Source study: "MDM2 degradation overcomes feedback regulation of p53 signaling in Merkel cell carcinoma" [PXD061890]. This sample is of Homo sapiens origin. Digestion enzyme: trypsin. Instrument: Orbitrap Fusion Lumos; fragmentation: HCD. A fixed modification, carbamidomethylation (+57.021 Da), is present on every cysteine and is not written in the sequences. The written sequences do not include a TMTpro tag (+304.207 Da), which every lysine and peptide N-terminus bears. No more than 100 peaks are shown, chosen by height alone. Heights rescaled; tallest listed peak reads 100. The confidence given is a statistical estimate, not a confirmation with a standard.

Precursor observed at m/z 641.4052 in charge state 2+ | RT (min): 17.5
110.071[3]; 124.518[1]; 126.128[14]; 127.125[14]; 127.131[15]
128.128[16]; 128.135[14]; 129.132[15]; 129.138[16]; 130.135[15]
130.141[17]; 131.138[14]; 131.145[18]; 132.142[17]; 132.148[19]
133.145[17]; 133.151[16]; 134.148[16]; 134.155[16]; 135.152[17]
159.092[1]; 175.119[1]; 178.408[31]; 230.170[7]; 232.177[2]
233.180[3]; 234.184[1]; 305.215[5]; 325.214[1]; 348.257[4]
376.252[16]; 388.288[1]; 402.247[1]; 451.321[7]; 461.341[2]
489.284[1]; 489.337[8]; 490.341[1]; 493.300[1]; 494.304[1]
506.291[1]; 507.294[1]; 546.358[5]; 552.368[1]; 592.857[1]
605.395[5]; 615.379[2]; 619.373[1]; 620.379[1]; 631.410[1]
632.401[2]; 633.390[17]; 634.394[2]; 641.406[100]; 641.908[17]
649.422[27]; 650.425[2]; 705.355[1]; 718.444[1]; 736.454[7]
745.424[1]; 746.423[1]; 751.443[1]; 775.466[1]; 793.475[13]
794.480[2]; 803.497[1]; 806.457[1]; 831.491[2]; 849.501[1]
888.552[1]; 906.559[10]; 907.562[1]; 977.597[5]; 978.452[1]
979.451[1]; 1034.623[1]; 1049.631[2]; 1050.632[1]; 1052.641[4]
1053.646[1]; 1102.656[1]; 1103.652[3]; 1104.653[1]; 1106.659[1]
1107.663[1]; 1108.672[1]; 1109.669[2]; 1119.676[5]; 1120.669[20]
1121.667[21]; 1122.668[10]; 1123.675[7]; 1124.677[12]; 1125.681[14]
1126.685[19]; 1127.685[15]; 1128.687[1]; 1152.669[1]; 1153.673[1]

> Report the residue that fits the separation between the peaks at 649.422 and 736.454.
Subtraction gives 87.032, which matches the residue mass of serine (S) (87.032).

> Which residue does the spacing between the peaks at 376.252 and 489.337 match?
Difference 113.085, in line with leucine or isoleucine (L/I) (residue mass 113.084).

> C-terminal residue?
Lysine [K].

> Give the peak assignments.
451.321 y1 +K, 552.368 y2 +T, 649.422 y3 +P, 736.454 y4 +S, 793.475 y5 +G, 906.559 y6 +L, 376.252 b1 +A, 489.337 b2 +L, 546.358 b3 +G, 633.390 b4 +S, 831.491 b6 +PT, 631.410 y3-H2O, 718.444 y4-H2O, 775.466 y5-H2O, 888.552 y6-H2O, 615.379 b4-H2O, 348.257 a1, 461.341 a2, 605.395 a4, 803.497 a6, 632.401 p-H2O^2, 641.406 p^2, 305.215 cleaved tag, 126.128 tag reporter, 127.125 tag reporter, 127.131 tag reporter, 128.128 tag reporter, 128.135 tag reporter, 129.132 tag reporter, 129.138 tag reporter, 130.135 tag reporter, 130.141 tag reporter, 131.138 tag reporter, 131.145 tag reporter, 132.142 tag reporter, 132.148 tag reporter, 133.145 tag reporter, 133.151 tag reporter, 134.148 tag reporter, 134.155 tag reporter, 135.152 tag reporter, 490.341 b2 isotope, 634.394 b4 isotope, 641.908 p^2 isotope, 650.425 y3 isotope, 794.480 y5 isotope, 907.562 y6 isotope

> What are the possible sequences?
ALGSPTK
Match confidence: 99%

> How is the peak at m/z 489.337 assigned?
At m/z 489.337 the ion is b2, which denotes the first 2 residues (AL), charge 1+.

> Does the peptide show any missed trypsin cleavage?
Missed cleavages: none.